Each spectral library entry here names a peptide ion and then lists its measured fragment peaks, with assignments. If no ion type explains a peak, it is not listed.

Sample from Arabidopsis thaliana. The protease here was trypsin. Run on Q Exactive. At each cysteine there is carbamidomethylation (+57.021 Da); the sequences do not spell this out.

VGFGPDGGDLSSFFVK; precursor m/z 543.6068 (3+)
* 120.082 -> 999 immonium F,
* 127.087 -> 48 internal GP-CO,
* 129.103 -> 271 a2,
* 130.087 -> 98 y1-NH3,
* 147.114 -> 176 y1,
* 155.083 -> 54 internal GP,
* 157.098 -> 52 b2,
* 177.103 -> 78 internal GF-CO,
* 201.124 -> 134 internal LS,
* 205.099 -> 60 internal GF,
* 207.114 -> 55 internal SF-CO,
* 213.088 -> 88 internal PD,
* 235.109 -> 58 internal SF,
* 246.182 -> 142 y2,
* 270.110 -> 75 internal GPD,
* 304.131 -> 104 internal SSF-H2O,
* 322.142 -> 66 internal SSF,
* 361.189 -> 58 b4,
* 382.178 -> 83 internal SFF,
* 393.252 -> 130 y3,
* 417.178 -> 50 internal FGPD,
* 442.159 -> 150 internal PDGGD,
* 469.213 -> 72 internal SSFF,
* 540.324 -> 78 y4,
* 573.270 -> 48 b6,
* 627.353 -> 195 y5,
* 714.387 -> 428 y6,
* 802.340 -> 161 b9,
* 827.469 -> 81 y7
Confidence in the match: very high

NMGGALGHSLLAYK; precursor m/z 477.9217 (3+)
* 129.103 -> 718 y1-H2O,
* 130.087 -> 370 y1-NH3,
* 136.077 -> 999 immonium Y,
* 147.114 -> 902 y1,
* 186.090 -> 167 internal GGA,
* 218.097 -> 426 a2,
* 246.090 -> 162 b2,
* 310.177 -> 296 y2,
* 416.244 -> 347 y7(2+),
* 444.755 -> 206 y8(2+),
* 501.299 -> 207 y9(2+),
* 694.417 -> 373 y6,
* 738.353 -> 380 b8,
* 888.492 -> 360 y8
Confidence in the match: very high

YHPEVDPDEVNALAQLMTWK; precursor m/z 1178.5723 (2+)
* 129.103 -> 65 y1-H2O,
* 130.087 -> 31 y1-NH3,
* 136.077 -> 67 immonium Y,
* 147.114 -> 64 y1,
* 159.092 -> 68 immonium W,
* 199.109 -> 82 internal PE-CO,
* 227.104 -> 264 internal PE,
* 273.138 -> 174 a2,
* 301.131 -> 999 b2,
* 326.173 -> 135 internal PEV,
* 333.194 -> 129 y2,
* 342.131 -> 45 internal PDE,
* 434.243 -> 164 y3,
* 441.201 -> 574 internal PEVD,
* 527.225 -> 82 b4,
* 565.284 -> 131 y4,
* 626.296 -> 136 b5,
* 653.278 -> 51 internal PEVDPD,
* 678.370 -> 117 y5,
* 683.805 -> 43 b12(2+),
* 741.323 -> 236 b6,
* 789.402 -> 34 y6-NH3,
* 806.429 -> 101 y6,
* 808.419 -> 47 y14(2+),
* 877.466 -> 172 y7,
* 953.410 -> 40 b8,
* 990.552 -> 88 y8,
* 1028.513 -> 312 y18(2+),
* 1061.588 -> 80 y9,
* 1088.042 -> 33 y19-H2O(2+),
* 1097.047 -> 44 y19(2+),
* 1175.633 -> 152 y10,
* 1181.515 -> 40 b10,
* 1274.698 -> 82 y11,
* 1366.602 -> 37 b12,
* 1403.744 -> 72 y12,
* 1479.689 -> 45 b13,
* 1550.713 -> 45 b14,
* 1598.803 -> 35 y14-NH3,
* 1615.826 -> 477 y14,
* 1730.853 -> 140 y15,
* 1829.920 -> 47 y16,
* 2056.019 -> 217 y18
Confidence in the match: very high

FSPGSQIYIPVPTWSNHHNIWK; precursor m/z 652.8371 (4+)
* 120.082 -> 261 immonium F,
* 129.103 -> 144 y1-H2O,
* 130.087 -> 112 y1-NH3,
* 136.076 -> 708 immonium Y,
* 145.061 -> 118 internal GS,
* 147.114 -> 174 y1,
* 159.093 -> 161 immonium W,
* 169.134 -> 440 internal PV-CO,
* 171.114 -> 80 internal PT-CO,
* 197.130 -> 223 internal PV,
* 199.109 -> 60 internal PT,
* 207.114 -> 145 a2,
* 235.108 -> 114 b2,
* 273.120 -> 200 internal GSQ,
* 333.193 -> 230 y2,
* 370.174 -> 213 internal PGSQ,
* 473.906 -> 67 y11(3+),
* 483.258 -> 209 internal PGSQI,
* 560.322 -> 83 y4,
* 586.259 -> 78 b6-H2O,
* 604.271 -> 93 b6,
* 611.299 -> 107 y9(2+),
* 646.321 -> 191 internal PGSQIY,
* 661.823 -> 89 y10(2+),
* 697.382 -> 107 y5,
* 699.349 -> 108 b7-H2O,
* 701.349 -> 113 y11-H2O(2+),
* 701.843 -> 157 y11-NH3(2+),
* 710.352 -> 999 y11(2+),
* 717.361 -> 246 b7,
* 808.414 -> 223 y13(2+),
* 834.443 -> 58 y6,
* 862.409 -> 85 b8-H2O,
* 880.425 -> 137 b8,
* 1035.523 -> 109 y8,
* 1221.596 -> 70 y9,
* 1322.645 -> 58 y10,
* 1419.698 -> 206 y11
Confidence in the match: very high

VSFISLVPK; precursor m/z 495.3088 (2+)
* 120.082 -> 999 immonium F,
* 129.103 -> 212 y1-H2O,
* 130.088 -> 115 y1-NH3,
* 147.114 -> 188 y1,
* 159.114 -> 348 a2,
* 169.098 -> 25 b2-H2O,
* 173.130 -> 65 internal IS-CO,
* 187.109 -> 196 b2,
* 201.124 -> 140 internal IS,
* 207.113 -> 144 internal SF-CO,
* 226.156 -> 143 y2-H2O,
* 233.166 -> 220 internal FI-CO,
* 235.110 -> 66 internal SF,
* 244.167 -> 966 y2,
* 261.161 -> 89 internal FI,
* 296.198 -> 95 internal ISL-H2O,
* 300.194 -> 91 internal SLV,
* 314.210 -> 62 internal ISL,
* 316.168 -> 191 b3-H2O,
* 330.184 -> 67 internal SFI-H2O,
* 343.236 -> 103 y3,
* 348.194 -> 110 internal SFI,
* 429.254 -> 27 b4-H2O,
* 435.224 -> 50 internal SFIS,
* 447.263 -> 73 b4,
* 461.279 -> 74 internal FISL,
* 516.284 -> 47 b5-H2O,
* 543.354 -> 298 y5,
* 647.379 -> 30 b6,
* 656.437 -> 197 y6,
* 803.508 -> 152 y7,
* 890.538 -> 173 y8
Confidence in the match: very high

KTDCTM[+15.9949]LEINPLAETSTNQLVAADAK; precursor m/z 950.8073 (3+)
* 129.103 -> 320 y1-H2O,
* 130.087 -> 99 y1-NH3,
* 147.113 -> 165 y1,
* 183.150 -> 393 internal PL-CO,
* 200.140 -> 64 y2-H2O,
* 201.088 -> 68 internal AE,
* 211.145 -> 263 internal PL,
* 212.104 -> 74 internal NP,
* 218.151 -> 434 y2,
* 228.135 -> 153 internal IN,
* 243.110 -> 57 internal NQ,
* 243.136 -> 69 internal LE,
* 258.111 -> 70 internal AAD,
* 282.183 -> 231 internal PLA,
* 325.190 -> 101 internal INP,
* 333.178 -> 334 y3,
* 339.168 -> 60 internal EIN-H2O,
* 357.179 -> 62 internal EIN,
* 396.225 -> 62 internal NPLA,
* 404.217 -> 303 y4,
* 411.227 -> 169 internal PLAE,
* 457.245 -> 62 y5-H2O,
* 475.254 -> 957 y5,
* 498.216 -> 119 b8(2+),
* 554.756 -> 75 b9(2+),
* 574.324 -> 469 y6,
* 603.270 -> 65 b10-NH3(2+),
* 611.780 -> 230 b10(2+),
* 651.795 -> 74 b11-NH3(2+),
* 660.307 -> 310 b11(2+),
* 687.411 -> 275 y7,
* 752.364 -> 60 b13(2+),
* 753.289 -> 164 b6,
* 798.432 -> 90 y8-NH3,
* 802.377 -> 65 b7-CH4SO,
* 814.941 -> 68 y16(2+),
* 815.459 -> 172 y8,
* 866.380 -> 239 b7,
* 929.509 -> 325 y9,
* 995.422 -> 513 b8,
* 1030.560 -> 403 y10,
* 1044.505 -> 108 b9-CH4SO,
* 1090.493 -> 66 b9-H2O,
* 1108.508 -> 398 b9,
* 1117.590 -> 603 y11,
* 1158.551 -> 178 b10-CH4SO,
* 1204.534 -> 105 b10-H2O,
* 1205.529 -> 187 b10-NH3,
* 1218.639 -> 470 y12,
* 1222.552 -> 999 b10,
* 1329.660 -> 92 y13-H2O,
* 1347.686 -> 365 y13,
* 1400.698 -> 89 y14-H2O,
* 1418.722 -> 481 y14,
* 1432.694 -> 104 b12,
* 1503.737 -> 86 b13,
* 1628.854 -> 78 y16
Confidence in the match: very high